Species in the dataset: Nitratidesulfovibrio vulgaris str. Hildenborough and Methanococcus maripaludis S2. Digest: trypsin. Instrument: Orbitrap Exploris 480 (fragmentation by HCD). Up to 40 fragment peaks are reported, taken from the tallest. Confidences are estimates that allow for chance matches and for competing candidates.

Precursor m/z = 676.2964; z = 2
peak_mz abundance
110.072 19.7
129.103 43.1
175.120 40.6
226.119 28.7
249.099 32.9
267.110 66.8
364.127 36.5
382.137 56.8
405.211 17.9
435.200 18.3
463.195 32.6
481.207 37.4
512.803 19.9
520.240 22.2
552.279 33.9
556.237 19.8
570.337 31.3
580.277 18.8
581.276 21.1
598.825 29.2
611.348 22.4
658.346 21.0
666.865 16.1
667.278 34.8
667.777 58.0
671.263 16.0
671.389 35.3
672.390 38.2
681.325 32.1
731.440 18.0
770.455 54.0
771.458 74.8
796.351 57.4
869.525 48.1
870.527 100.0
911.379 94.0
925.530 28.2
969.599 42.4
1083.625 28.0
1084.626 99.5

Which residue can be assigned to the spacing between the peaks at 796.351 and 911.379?
The step is 115.028; aspartate (D) has residue mass 115.027 and matches it.

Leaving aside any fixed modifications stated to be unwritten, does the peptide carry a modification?
Yes, cyclisation to pyroglutamate on the N-terminus.

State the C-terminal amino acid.
R, arginine.

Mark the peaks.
{"y1 +R": 175.120, "y3 +TE": 405.211, "y4 +F": 552.279, "y5 +E": 681.325, "y6 +D": 796.351, "y7 +D": 911.379, "y8++ +K": 520.240, "b5": 556.237, "b6 +D": 671.263, "parent-NH3++": 667.777}

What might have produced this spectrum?
#1 (-17.03)-QSNKDDEFTER - 99%
Probably co-isolated: EHDVVVTPVAQR/2 at m/z 675.36, with b2 267.110, b3 382.137, b4 481.207, y5 570.337, b5 580.277, y6 671.389, y7 770.455, y8 869.525, y10 1083.625